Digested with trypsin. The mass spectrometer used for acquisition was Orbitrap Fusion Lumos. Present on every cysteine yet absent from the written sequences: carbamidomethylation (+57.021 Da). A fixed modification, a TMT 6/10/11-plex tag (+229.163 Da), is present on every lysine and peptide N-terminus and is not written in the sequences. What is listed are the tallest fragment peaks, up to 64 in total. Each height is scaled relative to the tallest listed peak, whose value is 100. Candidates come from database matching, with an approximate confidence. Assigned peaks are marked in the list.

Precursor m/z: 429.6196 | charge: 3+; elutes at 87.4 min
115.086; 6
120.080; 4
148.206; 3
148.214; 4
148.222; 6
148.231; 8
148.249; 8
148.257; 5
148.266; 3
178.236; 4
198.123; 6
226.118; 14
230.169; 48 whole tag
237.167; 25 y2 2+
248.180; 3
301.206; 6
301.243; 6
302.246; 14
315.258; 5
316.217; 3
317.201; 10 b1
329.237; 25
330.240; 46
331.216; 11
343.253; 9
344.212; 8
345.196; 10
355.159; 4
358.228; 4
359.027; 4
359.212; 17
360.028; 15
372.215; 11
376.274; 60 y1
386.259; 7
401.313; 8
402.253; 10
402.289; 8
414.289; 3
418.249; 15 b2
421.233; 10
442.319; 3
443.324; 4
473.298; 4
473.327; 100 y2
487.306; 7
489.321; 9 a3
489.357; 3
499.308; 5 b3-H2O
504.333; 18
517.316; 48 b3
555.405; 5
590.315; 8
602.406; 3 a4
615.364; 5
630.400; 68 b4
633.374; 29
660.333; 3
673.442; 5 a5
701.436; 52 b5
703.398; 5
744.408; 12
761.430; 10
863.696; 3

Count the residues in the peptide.
8 residues.

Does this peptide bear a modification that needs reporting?
None.

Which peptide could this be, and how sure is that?
STVLAIPK 0.99

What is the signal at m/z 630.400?
m/z 630.400 is labelled b4, which refers to the first 4 residues (STVL), charge 1+.